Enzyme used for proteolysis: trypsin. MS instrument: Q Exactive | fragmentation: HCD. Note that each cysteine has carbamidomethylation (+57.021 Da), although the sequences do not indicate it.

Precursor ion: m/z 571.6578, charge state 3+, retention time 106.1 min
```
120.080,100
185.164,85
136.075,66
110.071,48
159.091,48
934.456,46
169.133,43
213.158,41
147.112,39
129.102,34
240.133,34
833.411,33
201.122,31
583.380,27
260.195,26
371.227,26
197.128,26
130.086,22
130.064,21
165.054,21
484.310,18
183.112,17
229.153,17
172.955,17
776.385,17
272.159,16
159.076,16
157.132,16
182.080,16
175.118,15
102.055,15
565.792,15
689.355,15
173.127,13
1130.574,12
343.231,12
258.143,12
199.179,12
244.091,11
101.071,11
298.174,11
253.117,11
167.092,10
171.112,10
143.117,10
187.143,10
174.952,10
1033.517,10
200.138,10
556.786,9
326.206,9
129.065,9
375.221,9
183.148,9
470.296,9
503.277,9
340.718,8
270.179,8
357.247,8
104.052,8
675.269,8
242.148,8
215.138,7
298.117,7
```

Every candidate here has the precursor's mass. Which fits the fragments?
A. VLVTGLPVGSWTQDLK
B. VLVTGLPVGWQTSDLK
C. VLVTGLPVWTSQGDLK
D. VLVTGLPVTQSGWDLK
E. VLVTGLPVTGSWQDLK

VLVTGLPVTGSWQDLK, choice E. b and y ions that find a matching peak: 11 for A, 10 for B, 10 for C, 11 for D and 14 for E.

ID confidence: very strong, 99%
Assignments: 147.11 -> y1+ | 260.20 -> y2+ | 375.22 -> y3+ | 503.28 -> y4+ | 689.36 -> y5+ | 776.39 -> y6+ | 833.41 -> y7+ | 934.46 -> y8+ | 1033.52 -> y9+ | 1130.57 -> y10+ | 565.79 -> y10++ | 213.16 -> b2+ | 470.30 -> b5+ | 583.38 -> b6+ | 129.10 -> y1-H2O+ | 130.09 -> y1-NH3+ | 556.79 -> y10-H2O++ | 185.16 -> a2+ | 240.13 -> VTG-H2O internal | 258.14 -> VTG internal | 272.16 -> TGL internal | 298.17 -> PVT internal | 371.23 -> LVTG internal | 101.07 -> Q immonium | 159.09 -> W immonium